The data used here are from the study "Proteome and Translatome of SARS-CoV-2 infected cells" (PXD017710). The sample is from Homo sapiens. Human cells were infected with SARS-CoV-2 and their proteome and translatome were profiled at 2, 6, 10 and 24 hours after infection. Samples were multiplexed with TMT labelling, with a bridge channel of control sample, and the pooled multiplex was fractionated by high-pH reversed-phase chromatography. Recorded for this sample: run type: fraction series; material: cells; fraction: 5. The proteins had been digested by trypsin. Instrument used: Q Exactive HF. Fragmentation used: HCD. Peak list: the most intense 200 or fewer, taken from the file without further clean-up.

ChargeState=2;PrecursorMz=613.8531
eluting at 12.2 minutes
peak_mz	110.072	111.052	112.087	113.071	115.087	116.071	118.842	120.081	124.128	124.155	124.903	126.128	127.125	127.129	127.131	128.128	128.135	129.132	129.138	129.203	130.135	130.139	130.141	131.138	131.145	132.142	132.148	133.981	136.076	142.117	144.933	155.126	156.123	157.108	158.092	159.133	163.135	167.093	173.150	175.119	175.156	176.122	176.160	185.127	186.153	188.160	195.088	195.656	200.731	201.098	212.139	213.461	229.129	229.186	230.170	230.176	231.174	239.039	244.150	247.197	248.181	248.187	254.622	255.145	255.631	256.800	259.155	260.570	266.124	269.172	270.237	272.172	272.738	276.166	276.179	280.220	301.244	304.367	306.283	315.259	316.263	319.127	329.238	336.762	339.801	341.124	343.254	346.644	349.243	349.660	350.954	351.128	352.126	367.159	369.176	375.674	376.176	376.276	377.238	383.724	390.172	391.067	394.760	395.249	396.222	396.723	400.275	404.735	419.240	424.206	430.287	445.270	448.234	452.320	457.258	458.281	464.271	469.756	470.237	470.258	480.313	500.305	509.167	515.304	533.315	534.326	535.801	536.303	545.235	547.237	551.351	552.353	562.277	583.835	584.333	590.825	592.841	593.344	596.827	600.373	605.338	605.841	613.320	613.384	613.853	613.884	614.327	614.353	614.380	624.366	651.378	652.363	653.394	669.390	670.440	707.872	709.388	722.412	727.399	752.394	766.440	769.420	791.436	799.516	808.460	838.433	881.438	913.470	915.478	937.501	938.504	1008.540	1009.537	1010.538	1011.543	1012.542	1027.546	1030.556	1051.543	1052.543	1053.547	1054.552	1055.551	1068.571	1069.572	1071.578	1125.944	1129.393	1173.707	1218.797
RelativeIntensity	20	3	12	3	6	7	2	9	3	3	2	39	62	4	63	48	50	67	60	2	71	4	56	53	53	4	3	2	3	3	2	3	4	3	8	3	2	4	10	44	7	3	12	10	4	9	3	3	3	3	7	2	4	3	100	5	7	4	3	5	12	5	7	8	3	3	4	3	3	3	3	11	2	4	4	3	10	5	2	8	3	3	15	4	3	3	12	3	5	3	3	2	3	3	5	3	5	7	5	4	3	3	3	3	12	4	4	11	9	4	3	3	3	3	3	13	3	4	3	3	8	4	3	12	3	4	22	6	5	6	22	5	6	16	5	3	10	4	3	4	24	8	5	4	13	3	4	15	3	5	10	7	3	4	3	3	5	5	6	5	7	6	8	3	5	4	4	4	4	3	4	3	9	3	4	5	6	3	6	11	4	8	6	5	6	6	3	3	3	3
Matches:
1. [+229.1629]-VEGHRFPR, probability 99%
Mass error: +2.7 ppm; Protein's organism: Homo sapiens; Observed mass: 1225.692 Da; Stretches of unproven order: none
Labelled peaks:
230.170  cleaved tag
130.135  reporter ion
129.132  reporter ion
127.131  reporter ion
127.125  reporter ion
129.138  reporter ion
130.141  reporter ion
131.138  reporter ion
131.145  reporter ion
128.135  reporter ion
128.128  reporter ion
175.119  y(1)
126.128  reporter ion
605.338  precursor-NH3++
110.072  immonium H
614.353  precursor++ iso1
329.238  b(1)
458.281  b(2)
613.853  precursor++
112.087  immonium R-NH3
396.222  b(5)-NH3++
515.304  b(3)
272.172  y(2)
404.735  b(5)++
301.244  a(1)
419.240  y(3)
120.081  immonium F
158.092  y(1)-NH3
255.145  y(2)-NH3
605.841  precursor-NH3++ iso1
791.436  b(5)-NH3
231.174  cleaved tag iso1
652.363  b(4)
769.420  y(6)
752.394  y(6)-NH3
808.460  b(5)
624.366  a(4)
881.438  y(7)-NH3
132.142  reporter ion iso1
469.756  b(6)-NH3++
127.129  reporter ion
130.139  reporter ion
938.504  b(6)-NH3
396.723  b(5)-NH3++ iso1
430.287  a(2)
132.148  reporter ion iso1
157.108  y(1)-H2O
470.258  b(6)-NH3++ iso1
176.122  y(1) iso1